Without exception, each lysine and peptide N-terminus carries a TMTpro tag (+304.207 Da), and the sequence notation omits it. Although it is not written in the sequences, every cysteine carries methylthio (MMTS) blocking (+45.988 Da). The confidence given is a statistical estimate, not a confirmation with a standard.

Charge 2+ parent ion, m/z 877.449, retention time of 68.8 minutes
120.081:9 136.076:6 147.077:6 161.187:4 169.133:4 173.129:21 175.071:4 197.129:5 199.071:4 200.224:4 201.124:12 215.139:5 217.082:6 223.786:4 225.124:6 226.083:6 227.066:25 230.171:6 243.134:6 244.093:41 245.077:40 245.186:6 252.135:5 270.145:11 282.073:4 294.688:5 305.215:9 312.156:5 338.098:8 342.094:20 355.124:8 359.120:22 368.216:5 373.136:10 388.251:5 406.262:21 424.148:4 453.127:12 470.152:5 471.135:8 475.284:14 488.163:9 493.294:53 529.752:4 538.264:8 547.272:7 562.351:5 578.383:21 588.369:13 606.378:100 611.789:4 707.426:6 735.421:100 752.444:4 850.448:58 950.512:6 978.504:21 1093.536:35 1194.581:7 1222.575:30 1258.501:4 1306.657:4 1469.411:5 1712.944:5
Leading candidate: TSIEDQDELSSLL
Confidence in the match: secure, 99%
Lower-ranked matches: nothing close
Modifications: only the fixed ones
Formula: C68[13C]7H125N15[15N]2O30
Share of listed intensity explained: 79%
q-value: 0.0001
From protein: Eukaryotic translation initiation factor 6 (EIF6, P56537)
Organism: Homo sapiens
Peaks accounted for:
147.077	internal SS-CO
173.129	internal SI-CO
175.071	internal SS
201.124	internal SI
215.139	internal IE-CO
217.082	internal ED-CO
225.124	internal IE-H2O
227.066	internal ED-H2O
243.134	internal IE
244.093	internal DQ
245.077	internal ED
245.186	y2
305.215	whole tag
355.124	internal EDQ-H2O
359.120	internal DQD
373.136	internal EDQ
406.262	b1
475.284	b2-H2O
488.163	internal EDQD
493.294	b2
578.383	a3
588.369	b3-H2O
606.378	b3
707.426	a4
735.421	b4
850.448	b5
950.512	a6
978.504	b6
1093.536	b7
1194.581	a8
1222.575	b8

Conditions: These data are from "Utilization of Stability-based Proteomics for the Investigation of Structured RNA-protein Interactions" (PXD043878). Organism of origin: Homo sapiens. The sample: strain: LNCaP; material: nuclear lysate. Enzymatic digestion was performed using trypsin. For these measurements the instrument was Orbitrap Exploris 480 and fragmentation was done by HCD.